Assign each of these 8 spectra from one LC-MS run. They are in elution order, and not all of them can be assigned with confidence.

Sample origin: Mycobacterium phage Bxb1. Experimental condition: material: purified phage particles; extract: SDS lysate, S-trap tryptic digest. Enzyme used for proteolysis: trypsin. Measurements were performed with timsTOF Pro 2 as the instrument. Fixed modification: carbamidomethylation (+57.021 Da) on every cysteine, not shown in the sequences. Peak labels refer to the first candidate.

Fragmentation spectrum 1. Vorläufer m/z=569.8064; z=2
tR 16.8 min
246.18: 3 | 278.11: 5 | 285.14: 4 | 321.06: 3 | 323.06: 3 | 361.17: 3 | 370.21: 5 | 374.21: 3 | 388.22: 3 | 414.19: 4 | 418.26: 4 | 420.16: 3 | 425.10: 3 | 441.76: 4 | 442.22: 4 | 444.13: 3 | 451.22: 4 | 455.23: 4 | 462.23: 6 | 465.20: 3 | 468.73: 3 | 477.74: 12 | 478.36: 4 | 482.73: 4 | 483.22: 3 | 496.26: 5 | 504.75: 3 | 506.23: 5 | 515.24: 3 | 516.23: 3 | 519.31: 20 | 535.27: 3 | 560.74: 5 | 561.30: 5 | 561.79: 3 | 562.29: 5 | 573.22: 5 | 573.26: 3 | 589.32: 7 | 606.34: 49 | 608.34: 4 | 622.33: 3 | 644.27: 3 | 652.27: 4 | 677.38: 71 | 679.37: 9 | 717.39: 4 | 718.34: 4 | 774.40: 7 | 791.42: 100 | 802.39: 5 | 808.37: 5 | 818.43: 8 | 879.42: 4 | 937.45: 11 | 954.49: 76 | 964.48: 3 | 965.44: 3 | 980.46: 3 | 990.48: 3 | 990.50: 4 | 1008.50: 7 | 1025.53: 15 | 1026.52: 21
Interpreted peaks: y2+ at 246.18; int. YN at 278.11; int. STAT at 361.17; y4+ at 418.26; b4+ at 462.23; y9++ at 477.74; y10-NH3++ at 504.75; y5+ at 519.31; precursor-NH3++ at 561.30; y6-NH3+ at 589.32; y6+ at 606.34; y7+ at 677.38; y8-NH3+ at 774.40; y8+ at 791.42; y9-NH3+ at 937.45; y9+ at 954.49; y10-NH3+ at 1008.50; y10+ at 1025.53
Likeliest peptide: IAYNASTATVK
Match probability: 99%
Chemical formula: C50H83N13O17
Mass error: -4.2 ppm
Bonds covered: 8 of 10
Protein: Major capsid protein (14, Q9B0A7)
Taxon: Mycobacterium phage

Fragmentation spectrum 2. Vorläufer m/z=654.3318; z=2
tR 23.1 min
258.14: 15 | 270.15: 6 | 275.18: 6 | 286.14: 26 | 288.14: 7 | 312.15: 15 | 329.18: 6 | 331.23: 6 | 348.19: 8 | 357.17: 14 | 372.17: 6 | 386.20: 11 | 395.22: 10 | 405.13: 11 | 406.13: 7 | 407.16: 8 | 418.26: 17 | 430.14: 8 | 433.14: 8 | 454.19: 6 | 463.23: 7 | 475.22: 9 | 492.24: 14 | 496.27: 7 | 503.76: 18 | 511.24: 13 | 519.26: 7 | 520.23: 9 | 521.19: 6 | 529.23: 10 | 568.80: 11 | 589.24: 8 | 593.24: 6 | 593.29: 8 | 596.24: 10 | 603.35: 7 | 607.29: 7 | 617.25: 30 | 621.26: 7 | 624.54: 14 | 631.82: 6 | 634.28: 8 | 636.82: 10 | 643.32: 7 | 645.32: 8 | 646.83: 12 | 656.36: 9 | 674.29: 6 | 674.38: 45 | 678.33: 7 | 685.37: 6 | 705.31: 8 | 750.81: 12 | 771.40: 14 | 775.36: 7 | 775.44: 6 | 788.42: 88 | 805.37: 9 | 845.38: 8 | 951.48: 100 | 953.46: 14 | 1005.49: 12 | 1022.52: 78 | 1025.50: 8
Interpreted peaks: a3+ at 258.14; b3+ at 286.14; y7-NH3++ at 329.18; y3+ at 331.23; b4+ at 357.17; y8-NH3++ at 386.20; y4+ at 418.26; a5+ at 492.24; b5+ at 520.23; y6+ at 603.35; b6-NH3+ at 617.25; b6+ at 634.28; precursor-H2O++ at 645.32; y7-H2O+ at 656.36; y7+ at 674.38; b7+ at 705.31; y8-NH3+ at 771.40; y8+ at 788.42; y9+ at 951.48; y10-NH3+ at 1005.49; y10+ at 1022.52
Likeliest peptide: GDIAYNANASAIK
Match probability: 99%
Chemical formula: C56H90N16O20
Mass error: -2.0 ppm
Bonds covered: 7 of 12
Protein: Major tail protein (19, Q9B0A2)
Taxon: Mycobacterium phage

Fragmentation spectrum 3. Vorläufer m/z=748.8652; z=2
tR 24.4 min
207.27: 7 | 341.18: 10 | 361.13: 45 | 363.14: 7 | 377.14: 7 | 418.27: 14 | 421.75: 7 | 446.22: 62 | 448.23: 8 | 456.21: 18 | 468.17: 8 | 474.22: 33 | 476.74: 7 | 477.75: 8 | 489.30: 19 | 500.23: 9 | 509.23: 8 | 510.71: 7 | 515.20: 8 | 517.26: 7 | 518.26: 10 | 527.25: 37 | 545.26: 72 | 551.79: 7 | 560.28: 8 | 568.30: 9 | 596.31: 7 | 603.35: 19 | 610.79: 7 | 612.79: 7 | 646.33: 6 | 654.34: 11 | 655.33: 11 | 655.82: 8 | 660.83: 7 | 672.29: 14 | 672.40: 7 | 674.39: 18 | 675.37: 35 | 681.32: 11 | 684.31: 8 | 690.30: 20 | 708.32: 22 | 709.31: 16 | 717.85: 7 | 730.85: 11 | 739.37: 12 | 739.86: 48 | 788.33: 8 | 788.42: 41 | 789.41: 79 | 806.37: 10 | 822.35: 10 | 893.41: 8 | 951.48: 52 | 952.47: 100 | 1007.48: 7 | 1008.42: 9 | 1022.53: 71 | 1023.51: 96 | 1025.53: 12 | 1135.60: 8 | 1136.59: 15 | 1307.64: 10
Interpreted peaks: b4+ at 361.13; y4+ at 418.27; a5+ at 446.22; b5-H2O+ at 456.21; b5+ at 474.22; y9++ at 476.74; y5+ at 489.30; a6+ at 517.26; b6-H2O+ at 527.25; b6+ at 545.26; y11-NH3++ at 560.28; y6+ at 603.35; y7+ at 674.39; b7-H2O+ at 690.30; b7+ at 708.32; precursor-H2O++ at 739.86; y8+ at 789.41; y9+ at 952.47; b10+ at 1008.42; y10+ at 1023.51; y11+ at 1136.59
Likeliest peptide: STGDIAYN(deam)ANASAIK
Match probability: 75%
Also possible: STGDIAYNANASAIK via the M+1 peak - 10%; STGDIAYNAN(deam)ASAIK - 10%
Protein: Major tail protein (19, Q9B0A2)
Taxon: Mycobacterium phage

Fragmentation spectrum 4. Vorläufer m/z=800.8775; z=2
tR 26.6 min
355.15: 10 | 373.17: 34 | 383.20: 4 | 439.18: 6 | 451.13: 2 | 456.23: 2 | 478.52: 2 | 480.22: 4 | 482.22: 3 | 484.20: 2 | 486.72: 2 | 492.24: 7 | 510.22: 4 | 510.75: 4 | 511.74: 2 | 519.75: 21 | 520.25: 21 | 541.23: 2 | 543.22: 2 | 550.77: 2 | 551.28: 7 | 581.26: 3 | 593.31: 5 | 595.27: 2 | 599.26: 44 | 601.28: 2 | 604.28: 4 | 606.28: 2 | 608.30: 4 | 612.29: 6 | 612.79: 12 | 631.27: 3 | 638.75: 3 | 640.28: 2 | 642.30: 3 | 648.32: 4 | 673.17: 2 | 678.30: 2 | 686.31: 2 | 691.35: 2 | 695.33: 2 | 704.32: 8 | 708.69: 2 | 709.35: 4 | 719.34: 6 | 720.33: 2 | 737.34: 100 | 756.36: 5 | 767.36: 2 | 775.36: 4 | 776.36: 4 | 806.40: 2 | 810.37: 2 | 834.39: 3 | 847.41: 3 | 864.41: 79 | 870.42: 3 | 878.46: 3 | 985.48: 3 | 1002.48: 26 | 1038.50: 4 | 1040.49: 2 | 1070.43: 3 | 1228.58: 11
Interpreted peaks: y4+ at 373.17; y5-H2O+ at 484.20; int. PPAPE at 492.24; int. PEPDA at 510.22; b6+ at 551.28; y6-H2O+ at 581.26; y6+ at 599.26; b7+ at 608.30; a8+ at 709.35; b8-H2O+ at 719.34; b8+ at 737.34; y8+ at 767.36; a9+ at 806.40; b9+ at 834.39; y9+ at 864.41; b11+ at 1002.48; b13+ at 1228.58
Likeliest peptide: PGEAPVGEPPAPEPDAA
Match probability: 90%
Chemical formula: C70H105N17O26
Mass error: -0.8 ppm
Bonds covered: 6 of 16
Protein: Portal protein (11, Q9B0B0)
Taxon: Mycobacterium phage

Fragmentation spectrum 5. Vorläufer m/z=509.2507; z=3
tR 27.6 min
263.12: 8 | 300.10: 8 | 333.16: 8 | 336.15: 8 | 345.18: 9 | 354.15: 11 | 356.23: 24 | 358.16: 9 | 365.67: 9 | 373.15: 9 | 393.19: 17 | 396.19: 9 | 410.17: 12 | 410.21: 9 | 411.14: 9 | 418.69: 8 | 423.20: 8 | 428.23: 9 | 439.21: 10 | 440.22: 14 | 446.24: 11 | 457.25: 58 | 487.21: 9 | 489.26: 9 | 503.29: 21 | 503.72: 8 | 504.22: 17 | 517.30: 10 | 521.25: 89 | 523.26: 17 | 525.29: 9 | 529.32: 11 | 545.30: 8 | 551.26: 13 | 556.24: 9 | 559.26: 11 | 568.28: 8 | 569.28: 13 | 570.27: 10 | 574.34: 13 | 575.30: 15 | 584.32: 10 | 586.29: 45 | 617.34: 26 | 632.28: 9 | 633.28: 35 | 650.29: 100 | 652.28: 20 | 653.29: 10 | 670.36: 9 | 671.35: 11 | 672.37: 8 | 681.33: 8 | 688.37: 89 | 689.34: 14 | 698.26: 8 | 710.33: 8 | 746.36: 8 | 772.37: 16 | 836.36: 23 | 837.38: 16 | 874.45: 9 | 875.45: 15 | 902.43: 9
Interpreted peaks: int. FGGA at 333.16; b3+ at 356.23; y3+ at 393.19; y6-NH3++ at 410.17; y6++ at 418.69; y4-CH4SO+ at 457.25; b4+ at 503.29; y4-NH3+ at 504.22; y4+ at 521.25; y5-CH4SO+ at 586.29; b6+ at 617.34; y5-H2O+ at 632.28; y5-H2O+ isotope at 633.28; y5+ at 650.29; b7-H2O+ at 670.36; b7-NH3+ at 671.35; b7+ at 688.37; y6-CH4SO+ at 772.37; y6+ at 836.36; b8+ at 874.45; b8+ isotope at 875.45
Likeliest peptide: NKIFGGAWEQAM(ox)R via the M+2 peak
Match probability: 99%
Chemical formula: C67H102N20O19S
Bonds covered: 7 of 12
Protein: Portal protein (11, Q9B0B0)
Taxon: Mycobacterium phage

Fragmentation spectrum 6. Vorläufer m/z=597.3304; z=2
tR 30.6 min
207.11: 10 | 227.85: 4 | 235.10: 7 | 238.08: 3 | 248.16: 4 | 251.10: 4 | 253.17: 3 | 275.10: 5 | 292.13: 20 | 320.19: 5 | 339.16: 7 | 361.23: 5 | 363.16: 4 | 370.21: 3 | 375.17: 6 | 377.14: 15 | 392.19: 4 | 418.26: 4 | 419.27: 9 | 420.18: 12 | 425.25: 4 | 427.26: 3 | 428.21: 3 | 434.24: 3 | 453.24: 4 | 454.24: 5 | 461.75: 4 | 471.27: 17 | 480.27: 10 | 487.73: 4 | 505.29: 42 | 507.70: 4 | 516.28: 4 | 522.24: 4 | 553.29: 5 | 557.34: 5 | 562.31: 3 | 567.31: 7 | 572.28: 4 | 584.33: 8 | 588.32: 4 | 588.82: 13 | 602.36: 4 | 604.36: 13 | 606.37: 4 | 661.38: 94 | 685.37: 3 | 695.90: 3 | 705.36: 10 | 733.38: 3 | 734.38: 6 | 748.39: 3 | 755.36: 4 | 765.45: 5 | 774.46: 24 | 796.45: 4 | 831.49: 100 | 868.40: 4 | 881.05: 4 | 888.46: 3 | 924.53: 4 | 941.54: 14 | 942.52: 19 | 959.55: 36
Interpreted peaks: a2+ at 207.11; b2+ at 235.10; y2+ at 248.16; int. YQ at 292.13; y3+ at 361.23; b3+ at 363.16; a4+ at 392.19; y4+ at 418.26; b4+ at 420.18; y10-H2O++ at 471.27; y10++ at 480.27; y5+ at 505.29; y11-NH3++ at 553.29; b6-H2O+ at 572.28; precursor-H2O++ at 588.32; y6+ at 604.36; y7+ at 661.38; y8+ at 774.46; y9+ at 831.49; y10-H2O+ at 941.54; y10-NH3+ at 942.52; y10+ at 959.55
Likeliest peptide: AYQGLGVSGLTK
Match probability: 99%
Chemical formula: C53H88N14O17
Mass error: +0.9 ppm
Bonds covered: 9 of 11
Protein: Major capsid protein (14, Q9B0A7)
Taxon: Mycobacterium phage

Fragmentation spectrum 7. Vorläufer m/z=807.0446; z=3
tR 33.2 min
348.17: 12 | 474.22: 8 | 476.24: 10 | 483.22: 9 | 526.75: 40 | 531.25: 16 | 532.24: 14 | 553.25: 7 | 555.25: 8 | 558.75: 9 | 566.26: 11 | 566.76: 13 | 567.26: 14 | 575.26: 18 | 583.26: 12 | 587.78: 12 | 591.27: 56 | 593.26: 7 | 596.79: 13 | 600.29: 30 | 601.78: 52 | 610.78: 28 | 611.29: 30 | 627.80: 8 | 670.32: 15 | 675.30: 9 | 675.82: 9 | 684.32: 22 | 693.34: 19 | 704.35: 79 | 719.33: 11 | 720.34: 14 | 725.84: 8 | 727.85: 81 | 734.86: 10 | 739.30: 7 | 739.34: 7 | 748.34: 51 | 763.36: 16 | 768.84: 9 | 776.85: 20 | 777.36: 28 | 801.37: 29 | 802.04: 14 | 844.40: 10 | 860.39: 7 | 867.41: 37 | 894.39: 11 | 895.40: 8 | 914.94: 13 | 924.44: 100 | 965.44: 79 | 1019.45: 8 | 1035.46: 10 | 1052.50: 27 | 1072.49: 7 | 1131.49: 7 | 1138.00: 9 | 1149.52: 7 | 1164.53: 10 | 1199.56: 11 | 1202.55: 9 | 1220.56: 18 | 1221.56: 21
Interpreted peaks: b10-H2O++ at 474.22; y4+ at 476.24; b10++ at 483.22; y9++ at 526.75; int. PSAFQ at 531.25; b12-H2O++ at 566.26; b12-NH3++ at 566.76; b12-NH3++ isotope at 567.26; b12++ at 575.26; y5+ at 591.27; y10++ at 600.29; b13-H2O++ at 601.78; b13++ at 610.78; b13++ isotope at 611.29; y12-H2O++ at 670.32; b14-H2O++ at 675.30; b14++ at 684.32; y6+ at 704.35; y13-NH3++ at 719.33; y13++ at 727.85; b15-H2O++ at 739.34; b15++ at 748.34; y14++ at 763.36; b16++ at 776.85; b16++ isotope at 777.36; precursor-NH3+++ at 801.37; y7+ at 867.41; b18++ at 914.94; y8+ at 924.44; b10+ at 965.44; y9-NH3+ at 1035.46; y9+ at 1052.50; b12+ at 1149.52; y10+ at 1199.56; b13-H2O+ at 1202.55; b13+ at 1220.56; b13+ isotope at 1221.56
Likeliest peptide: DNAALHGTNAPSAFQGYLDQSNK
Match probability: 90%
Chemical formula: C103H155N31O37
Mass error: -3.3 ppm
Bonds covered: 10 of 22
Protein: Major capsid protein (14, Q9B0A7)
Taxon: Mycobacterium phage

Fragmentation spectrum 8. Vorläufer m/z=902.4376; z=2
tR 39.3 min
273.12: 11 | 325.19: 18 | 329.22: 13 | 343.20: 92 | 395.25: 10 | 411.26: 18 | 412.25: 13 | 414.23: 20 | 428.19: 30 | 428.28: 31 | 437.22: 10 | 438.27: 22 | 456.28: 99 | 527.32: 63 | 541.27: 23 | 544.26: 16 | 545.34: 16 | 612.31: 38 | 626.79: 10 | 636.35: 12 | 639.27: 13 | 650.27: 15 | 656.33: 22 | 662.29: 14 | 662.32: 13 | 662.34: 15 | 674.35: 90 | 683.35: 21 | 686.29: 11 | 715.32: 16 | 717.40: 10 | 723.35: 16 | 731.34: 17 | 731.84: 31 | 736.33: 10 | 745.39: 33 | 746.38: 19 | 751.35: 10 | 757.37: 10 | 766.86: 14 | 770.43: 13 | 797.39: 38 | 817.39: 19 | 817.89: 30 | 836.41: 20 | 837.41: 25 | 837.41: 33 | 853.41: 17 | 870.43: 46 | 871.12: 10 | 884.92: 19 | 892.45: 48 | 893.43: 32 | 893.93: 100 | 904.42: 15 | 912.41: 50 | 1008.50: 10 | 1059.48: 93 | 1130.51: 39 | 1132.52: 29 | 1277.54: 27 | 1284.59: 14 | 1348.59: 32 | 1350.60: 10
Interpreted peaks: y3-H2O+ at 273.12; b4-H2O+ at 325.19; b4+ at 343.20; y4+ at 428.19; b5-H2O+ at 438.27; b5+ at 456.28; b6+ at 527.32; y5+ at 541.27; y6+ at 612.31; y12++ at 639.27; b7-H2O+ at 656.33; b7+ at 674.35; y7+ at 683.35; y14++ at 731.34; b8+ at 745.39; b15++ at 757.37; y15++ at 766.86; y8+ at 797.39; y16++ at 817.39; y16++ isotope at 817.89; b17++ at 836.41; precursor-CH4SO++ at 870.43; b9+ at 892.45; precursor-H2O++ at 893.43; precursor-NH3++ at 893.93; y9+ at 912.41; y10+ at 1059.48; y11+ at 1130.51; y12+ at 1277.54; y13-CH4SO+ at 1284.59; y13+ at 1348.59
Likeliest peptide: VATAIAM(ox)AFDNAALHGTN
Match probability: 99%
Chemical formula: C77H122N22O26S
Mass error: -0.8 ppm
Bonds covered: 15 of 17
Protein: Major capsid protein (14, Q9B0A7)
Taxon: Mycobacterium phage